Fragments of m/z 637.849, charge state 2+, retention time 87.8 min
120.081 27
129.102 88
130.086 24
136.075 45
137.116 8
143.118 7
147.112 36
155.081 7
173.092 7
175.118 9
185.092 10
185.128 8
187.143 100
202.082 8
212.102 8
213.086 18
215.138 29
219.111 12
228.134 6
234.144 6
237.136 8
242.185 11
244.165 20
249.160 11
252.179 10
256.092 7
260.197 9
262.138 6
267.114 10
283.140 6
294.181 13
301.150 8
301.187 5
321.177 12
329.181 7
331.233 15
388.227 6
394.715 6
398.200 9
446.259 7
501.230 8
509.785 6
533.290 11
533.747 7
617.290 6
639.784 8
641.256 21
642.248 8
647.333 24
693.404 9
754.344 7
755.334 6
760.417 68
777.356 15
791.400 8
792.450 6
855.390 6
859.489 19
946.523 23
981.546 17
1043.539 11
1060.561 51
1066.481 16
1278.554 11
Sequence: TLNSVLNSN[Deamidated]AIK
Match confidence: almost certain, 99%
Modified residues: deamidation on N9
Matched intensity: 57%
Backbone bonds with an ion: 10 of 11
Taxon: Homo sapiens
Order not fixed by the main ion series: T1-L2
Identified fragments:
129.10 → y_1-18
130.09 → y_1-17
147.11 → y_1
185.13 → AI internal
187.14 → a_2
202.08 → NS internal
215.14 → b_2
228.13 → LN internal
242.19 → y_2-18
260.20 → y_2
283.14 → NSV-18 internal
301.15 → NSV internal
301.19 → a_3
329.18 → b_3
331.23 → y_3
398.20 → b_4-18
446.26 → y_4
533.29 → y_5
647.33 → y_6
760.42 → y_7
859.49 → y_8
946.52 → y_9
1043.54 → y_10-17
1060.56 → y_10

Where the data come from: Sample origin: Homo sapiens. The sample: material: conditioned medium (secretome); treatment: normoxia (21% oxygen); time: 24 h; medium: serum-free DMEM; method: SILAC (heavy R10/K8 and light R0/K0, mixed 1:1); silac mix: bone tropic light, parental heavy. Fragmentation by HCD.